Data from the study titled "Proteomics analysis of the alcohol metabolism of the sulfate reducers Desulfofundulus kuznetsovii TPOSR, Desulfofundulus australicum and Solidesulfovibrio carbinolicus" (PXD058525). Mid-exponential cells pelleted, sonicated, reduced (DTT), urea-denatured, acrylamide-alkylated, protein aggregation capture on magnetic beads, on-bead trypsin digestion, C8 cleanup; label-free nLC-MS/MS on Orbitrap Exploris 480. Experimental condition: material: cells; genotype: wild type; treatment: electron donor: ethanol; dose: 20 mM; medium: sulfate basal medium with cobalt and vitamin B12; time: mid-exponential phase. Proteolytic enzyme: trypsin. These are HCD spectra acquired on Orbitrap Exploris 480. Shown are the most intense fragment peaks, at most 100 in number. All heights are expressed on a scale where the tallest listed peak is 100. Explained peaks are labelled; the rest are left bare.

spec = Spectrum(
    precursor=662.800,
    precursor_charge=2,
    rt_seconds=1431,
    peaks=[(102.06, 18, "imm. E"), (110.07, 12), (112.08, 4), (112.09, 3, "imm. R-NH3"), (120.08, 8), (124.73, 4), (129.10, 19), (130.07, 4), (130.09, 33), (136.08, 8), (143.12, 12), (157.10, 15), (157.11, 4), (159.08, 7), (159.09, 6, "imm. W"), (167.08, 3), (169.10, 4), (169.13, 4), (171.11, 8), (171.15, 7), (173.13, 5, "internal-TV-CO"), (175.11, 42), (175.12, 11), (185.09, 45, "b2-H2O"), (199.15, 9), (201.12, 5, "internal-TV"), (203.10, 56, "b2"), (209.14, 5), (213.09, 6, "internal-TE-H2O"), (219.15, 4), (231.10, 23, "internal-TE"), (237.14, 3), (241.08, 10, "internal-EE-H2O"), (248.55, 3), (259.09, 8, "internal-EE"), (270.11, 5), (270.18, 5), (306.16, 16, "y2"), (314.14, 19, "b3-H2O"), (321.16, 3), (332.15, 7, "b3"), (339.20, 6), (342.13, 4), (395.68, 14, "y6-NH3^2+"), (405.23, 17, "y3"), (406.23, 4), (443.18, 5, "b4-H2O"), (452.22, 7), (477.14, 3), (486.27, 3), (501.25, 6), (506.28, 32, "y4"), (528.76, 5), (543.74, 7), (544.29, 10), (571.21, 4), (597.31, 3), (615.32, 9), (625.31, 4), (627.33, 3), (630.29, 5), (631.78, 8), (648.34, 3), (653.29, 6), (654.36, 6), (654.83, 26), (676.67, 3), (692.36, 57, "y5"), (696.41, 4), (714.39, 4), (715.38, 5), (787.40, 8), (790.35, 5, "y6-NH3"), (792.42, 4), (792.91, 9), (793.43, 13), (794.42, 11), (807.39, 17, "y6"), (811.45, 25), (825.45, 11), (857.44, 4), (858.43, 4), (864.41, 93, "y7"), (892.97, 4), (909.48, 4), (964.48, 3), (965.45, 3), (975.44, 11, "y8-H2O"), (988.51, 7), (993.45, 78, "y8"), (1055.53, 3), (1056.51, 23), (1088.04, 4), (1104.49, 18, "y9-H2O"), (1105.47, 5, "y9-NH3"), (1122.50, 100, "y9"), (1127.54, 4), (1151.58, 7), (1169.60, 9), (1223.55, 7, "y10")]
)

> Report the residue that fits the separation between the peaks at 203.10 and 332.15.
A gap of 129.05 fits glutamate (E), residue mass 129.04.

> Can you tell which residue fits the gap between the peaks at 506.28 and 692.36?
The step is 186.08; tryptophan (W) has residue mass 186.08 and matches it.

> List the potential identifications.
TTEEGDWTVMR [99%]
Probably mixed in: RIPSIEEYYR (2+, m/z 663.35): 501.25 y3; 630.29 y4; 696.41 b6; 825.45 b7; 1056.51 y8; 1151.58 b9